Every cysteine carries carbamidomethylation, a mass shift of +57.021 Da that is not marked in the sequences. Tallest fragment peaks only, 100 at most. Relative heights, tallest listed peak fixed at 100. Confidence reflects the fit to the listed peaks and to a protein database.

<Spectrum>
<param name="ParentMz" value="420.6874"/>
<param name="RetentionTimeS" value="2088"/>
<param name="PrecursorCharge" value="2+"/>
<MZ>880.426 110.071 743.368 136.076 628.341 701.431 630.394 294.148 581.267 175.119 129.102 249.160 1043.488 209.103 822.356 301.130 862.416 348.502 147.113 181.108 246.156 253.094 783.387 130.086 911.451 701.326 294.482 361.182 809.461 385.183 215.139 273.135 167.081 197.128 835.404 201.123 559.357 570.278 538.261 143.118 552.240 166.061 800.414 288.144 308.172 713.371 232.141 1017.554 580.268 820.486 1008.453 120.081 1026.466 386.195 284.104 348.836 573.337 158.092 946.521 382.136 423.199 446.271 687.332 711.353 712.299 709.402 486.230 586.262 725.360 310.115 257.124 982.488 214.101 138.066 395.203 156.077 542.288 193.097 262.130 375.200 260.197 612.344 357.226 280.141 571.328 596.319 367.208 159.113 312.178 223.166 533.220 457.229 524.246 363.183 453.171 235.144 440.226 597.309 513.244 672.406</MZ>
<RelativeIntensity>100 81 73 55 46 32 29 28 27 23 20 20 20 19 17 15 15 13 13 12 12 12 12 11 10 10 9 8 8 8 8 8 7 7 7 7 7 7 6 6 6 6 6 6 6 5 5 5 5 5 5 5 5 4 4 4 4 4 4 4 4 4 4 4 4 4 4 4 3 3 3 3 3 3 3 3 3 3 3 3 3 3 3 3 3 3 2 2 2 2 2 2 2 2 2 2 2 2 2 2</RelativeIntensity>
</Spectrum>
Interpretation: QMGYEGR
Est. probability: 90%
Other candidates: -
Mass error: +0.8 ppm; Bond coverage: 5 of 6; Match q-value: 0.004; Observed mass: 839.360 Da; Order not shown by the fragments: Q1-M2
Peak labels: 136.076 is Y immonium | 581.267 is y5 | 175.119 is y1 | 361.182 is y3 | 232.141 is y2 | 158.092 is y1-NH3 | 524.246 is y4

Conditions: Digested with trypsin. The experiment used Orbitrap Exploris 480 as its mass spectrometer.